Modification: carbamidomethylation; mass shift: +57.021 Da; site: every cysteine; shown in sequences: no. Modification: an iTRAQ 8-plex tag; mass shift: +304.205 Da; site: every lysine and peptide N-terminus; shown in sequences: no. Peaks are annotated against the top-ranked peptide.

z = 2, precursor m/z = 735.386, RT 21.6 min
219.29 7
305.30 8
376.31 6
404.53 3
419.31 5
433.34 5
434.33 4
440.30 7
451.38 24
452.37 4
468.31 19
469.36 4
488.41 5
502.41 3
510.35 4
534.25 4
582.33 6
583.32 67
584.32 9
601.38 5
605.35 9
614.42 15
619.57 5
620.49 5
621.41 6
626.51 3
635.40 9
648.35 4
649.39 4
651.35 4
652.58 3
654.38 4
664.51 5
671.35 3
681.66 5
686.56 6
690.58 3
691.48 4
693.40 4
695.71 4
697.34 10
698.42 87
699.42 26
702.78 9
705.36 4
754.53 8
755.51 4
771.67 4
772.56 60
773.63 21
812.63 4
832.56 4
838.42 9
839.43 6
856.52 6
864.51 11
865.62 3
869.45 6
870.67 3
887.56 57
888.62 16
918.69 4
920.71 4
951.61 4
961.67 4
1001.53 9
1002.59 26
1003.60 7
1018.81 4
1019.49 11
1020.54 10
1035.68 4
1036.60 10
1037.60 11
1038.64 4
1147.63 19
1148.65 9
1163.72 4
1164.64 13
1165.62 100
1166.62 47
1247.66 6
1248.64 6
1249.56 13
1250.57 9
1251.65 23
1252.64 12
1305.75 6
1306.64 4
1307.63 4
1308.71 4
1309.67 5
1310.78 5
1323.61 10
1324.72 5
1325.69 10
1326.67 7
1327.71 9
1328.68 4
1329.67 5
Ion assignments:
ion	m/z
y1	451.38
y2	614.42
y4	772.56
y5	887.56
y6	1002.59
b1	468.31
b2	583.32
b3	698.42
b5	856.52
b6	1019.49
y1-H2O	433.34
y4-H2O	754.53
y5-H2O	869.45
b5-H2O	838.42
b6-H2O	1001.53
a1	440.30
y1+i	452.37
b1+i	469.36
b2+i	584.32
b3+i	699.42
y4+i	773.63
b5-H2O+i	839.43
y5+i	888.62
y6+i	1003.60
First choice: YDDGTYK
Assignment confidence: 0.99
PTMs: only the fixed ones
Matched intensity: 46%
Measured neutral mass: 1468.757 Da

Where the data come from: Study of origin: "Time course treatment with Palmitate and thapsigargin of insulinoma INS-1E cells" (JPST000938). Organism of origin: Rattus rattus. Experimental condition: material: INS-1E insulinoma cells; strain: INS-1E. Digestion: trypsin. For these measurements the instrument was LTQ Orbitrap Velos and fragmentation was done by CID. Fragment masses are of low resolution, good to about 0.5 m/z.